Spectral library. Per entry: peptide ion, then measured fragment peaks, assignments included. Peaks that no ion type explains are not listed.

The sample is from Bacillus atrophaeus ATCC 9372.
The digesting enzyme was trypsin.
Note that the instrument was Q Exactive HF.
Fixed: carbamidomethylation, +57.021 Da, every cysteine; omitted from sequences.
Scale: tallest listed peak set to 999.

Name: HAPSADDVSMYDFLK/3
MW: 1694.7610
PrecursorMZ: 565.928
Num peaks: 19
120.080 723 imm. F
129.102 653 y1-H2O
130.086 218 y1-NH3
136.075 459 imm. Y
147.113 534 y1
181.109 157 a2
209.103 543 b2
260.195 184 y2
371.153 183 internal PSAD
393.188 150 b4
464.223 178 b5
486.181 453 internal PSADD
522.295 241 y4
579.250 270 b6
685.357 682 y5
694.276 999 b7
816.391 281 y6
862.371 165 b9-H2O
903.424 836 y7
How sure: secure